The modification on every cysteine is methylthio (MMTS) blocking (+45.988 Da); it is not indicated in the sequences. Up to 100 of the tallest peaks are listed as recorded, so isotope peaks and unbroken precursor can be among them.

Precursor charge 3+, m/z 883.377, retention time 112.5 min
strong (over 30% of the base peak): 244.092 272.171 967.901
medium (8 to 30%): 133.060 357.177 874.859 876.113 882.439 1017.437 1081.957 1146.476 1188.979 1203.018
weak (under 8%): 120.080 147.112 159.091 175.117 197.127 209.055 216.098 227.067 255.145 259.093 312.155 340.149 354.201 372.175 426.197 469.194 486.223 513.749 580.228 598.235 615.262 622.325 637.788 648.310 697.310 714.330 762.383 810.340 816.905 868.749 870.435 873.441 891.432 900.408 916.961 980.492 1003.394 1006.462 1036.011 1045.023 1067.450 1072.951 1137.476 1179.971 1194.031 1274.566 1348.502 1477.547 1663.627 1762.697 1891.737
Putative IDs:
1. DQLEEVWEETDHMDKDNFDPR - 99%
PTMs: none
Chemical formula: C112H162N30O43S
Theoretical neutral mass: 2647.1133 Da
Matched intensity: 78%
Bond coverage: 13 of 20
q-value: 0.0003
Protein match: EF-hand domain-containing protein (HPBE_LOCUS15079, A0A183G1K0)
Location: 174-194
Taxon: Heligmosomoides polygyrus
Precursor neutral mass: 2647.109 Da
Stretches of unproven order: D1-Q2, E9-D11, H12-M13, K15-D16, N17-D19
Fragment ions: 120.080 [immonium F], 159.091 [immonium W], 175.117 [y1], 216.098 [a2], 227.067 [b2-NH3], 244.092 [b2], 255.145 [y2-NH3], 259.093 [internal EE], 272.171 [y2], 340.149 [b3-NH3], 357.177 [b3], 372.175 [internal LEE], 469.194 [b4-NH3], 486.223 [b4], 598.235 [b5-NH3], 615.262 [b5], 637.788 [y10(2+)], 648.310 [y5], 697.310 [b6-NH3], 714.330 [b6], 810.340 [y13(2+)], 874.859 [y14(2+)], 891.432 [y7], 900.408 [b7], 967.901 [y15(2+)], 1006.462 [y8], 1017.437 [y16(2+)], 1072.951 [y17-H2O(2+)], 1081.957 [y17(2+)], 1137.476 [y18-H2O(2+)], 1146.476 [y18(2+)], 1179.971 [b19-H2O(2+)], 1188.979 [b19(2+)], 1203.018 [y19(2+)], 1274.566 [y10]

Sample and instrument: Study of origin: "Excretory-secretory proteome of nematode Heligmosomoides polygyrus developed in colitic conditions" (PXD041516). organism=Heligmosomoides polygyrus bakeri. Conditions of this sample: material: excretory-secretory products; time: L4 stage (6 days post infection). Proteins were proteolysed with trypsin. Spectrometer: LTQ Orbitrap Elite.